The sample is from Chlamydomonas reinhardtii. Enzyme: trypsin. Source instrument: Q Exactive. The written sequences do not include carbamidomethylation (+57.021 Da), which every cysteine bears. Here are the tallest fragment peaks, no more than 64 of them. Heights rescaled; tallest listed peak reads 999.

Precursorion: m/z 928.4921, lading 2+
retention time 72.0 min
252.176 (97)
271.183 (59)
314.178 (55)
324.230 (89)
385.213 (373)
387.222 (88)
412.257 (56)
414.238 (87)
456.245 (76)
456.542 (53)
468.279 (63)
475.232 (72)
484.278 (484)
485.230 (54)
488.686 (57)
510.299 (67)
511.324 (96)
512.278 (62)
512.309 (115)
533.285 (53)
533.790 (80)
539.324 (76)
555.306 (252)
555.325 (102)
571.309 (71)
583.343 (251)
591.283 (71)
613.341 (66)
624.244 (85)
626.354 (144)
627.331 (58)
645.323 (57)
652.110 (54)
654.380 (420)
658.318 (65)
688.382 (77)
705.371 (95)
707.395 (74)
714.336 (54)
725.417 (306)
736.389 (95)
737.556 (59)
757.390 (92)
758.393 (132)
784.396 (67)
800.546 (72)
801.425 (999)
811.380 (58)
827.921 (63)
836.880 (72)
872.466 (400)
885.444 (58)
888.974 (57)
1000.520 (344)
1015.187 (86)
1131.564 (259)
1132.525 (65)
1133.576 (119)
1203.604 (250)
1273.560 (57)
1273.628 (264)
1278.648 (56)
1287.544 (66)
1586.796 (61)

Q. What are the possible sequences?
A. {"AVVDVVAAMQAPITWER": "99%"}

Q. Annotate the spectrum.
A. 591.283 = y4, 801.425 = y6, 872.466 = y7, 1000.520 = y8, 1131.564 = y9, 1273.628 = y11, 736.389 = y13++, 1586.796 = y14, 385.213 = b4, 484.278 = b5, 583.343 = b6, 654.380 = b7, 725.417 = b8, 784.396 = y6-NH3

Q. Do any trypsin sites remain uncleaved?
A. There are none.

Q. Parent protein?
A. Isopropylmalate dehydrogenase-like domain-containing protein (CHLRE_17g728800v5, A8J6V1), residues 59 to 75.

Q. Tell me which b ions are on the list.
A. b4, b5, b6, b7 and b8.